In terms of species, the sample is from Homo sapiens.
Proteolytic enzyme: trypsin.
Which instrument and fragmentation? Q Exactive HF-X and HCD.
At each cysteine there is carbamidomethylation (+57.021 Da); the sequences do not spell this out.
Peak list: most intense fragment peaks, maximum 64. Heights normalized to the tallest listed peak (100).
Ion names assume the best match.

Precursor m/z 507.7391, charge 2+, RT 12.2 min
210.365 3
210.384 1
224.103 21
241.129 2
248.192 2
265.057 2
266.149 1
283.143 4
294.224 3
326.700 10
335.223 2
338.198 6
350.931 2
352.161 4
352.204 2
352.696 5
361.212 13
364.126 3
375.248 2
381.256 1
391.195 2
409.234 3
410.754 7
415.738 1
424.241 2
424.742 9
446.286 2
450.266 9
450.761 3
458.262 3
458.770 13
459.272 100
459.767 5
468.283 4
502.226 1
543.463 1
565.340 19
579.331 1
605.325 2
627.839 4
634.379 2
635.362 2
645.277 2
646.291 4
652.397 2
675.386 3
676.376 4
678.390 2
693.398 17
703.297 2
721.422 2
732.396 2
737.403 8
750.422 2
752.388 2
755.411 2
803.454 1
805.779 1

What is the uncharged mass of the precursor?
The m/z less the proton mass (1.00728), all multiplied by 2, is 1013.464 Da.

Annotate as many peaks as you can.
294.224: y2+ +LR[+6.0201]
381.256: y3+ +S
468.283: y4+ +S
565.340: y5+ +P
693.398: y6+ +Q
750.422: y7+ +G
424.241: y8++ +P
265.057: b2+ +S[+79.9663]P
675.386: y6-H2O+
676.376: y6-NH3+
338.198: y6-H2O++
224.103: b3-H3PO4+
352.161: b4-H3PO4+

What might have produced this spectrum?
{"S[+79.9663]PGQPSSLR[+6.0201]": "99%"}

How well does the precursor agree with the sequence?
Calculated m/z: 507.7392; error: -0.2 ppm.